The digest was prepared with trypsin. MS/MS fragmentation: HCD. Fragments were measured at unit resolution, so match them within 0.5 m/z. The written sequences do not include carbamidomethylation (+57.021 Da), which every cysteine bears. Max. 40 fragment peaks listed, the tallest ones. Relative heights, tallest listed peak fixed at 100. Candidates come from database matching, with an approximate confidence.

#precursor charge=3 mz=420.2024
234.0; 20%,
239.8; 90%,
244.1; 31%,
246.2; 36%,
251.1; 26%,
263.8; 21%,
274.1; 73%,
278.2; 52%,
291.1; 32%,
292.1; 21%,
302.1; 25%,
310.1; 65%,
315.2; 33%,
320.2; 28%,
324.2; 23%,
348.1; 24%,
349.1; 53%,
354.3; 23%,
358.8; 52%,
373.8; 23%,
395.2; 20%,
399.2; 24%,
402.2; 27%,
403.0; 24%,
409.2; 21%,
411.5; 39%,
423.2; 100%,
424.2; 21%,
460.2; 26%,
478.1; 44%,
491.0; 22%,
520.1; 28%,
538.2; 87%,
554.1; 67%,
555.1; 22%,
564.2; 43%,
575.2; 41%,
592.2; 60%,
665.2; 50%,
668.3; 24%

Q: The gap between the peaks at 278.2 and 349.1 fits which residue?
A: A residue mass of 71.0, that of alanine (A), matches the observed gap of 70.9.

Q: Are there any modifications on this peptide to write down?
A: The answer is no.

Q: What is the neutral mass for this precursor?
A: 1257.585 Da = 3 × (m/z − 1.00728).

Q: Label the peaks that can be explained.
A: 278.2 y2; 349.1 y3; 478.1 y4; 592.2 y5; 310.1 b3; 423.2 b4; 554.1 b5; 460.2 y4-H2O; 424.2 b4 isotope; 555.1 b5 isotope

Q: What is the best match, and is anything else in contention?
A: GDHLMINEAMK [confident, 99%]

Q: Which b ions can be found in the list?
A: b3, b4 and b5.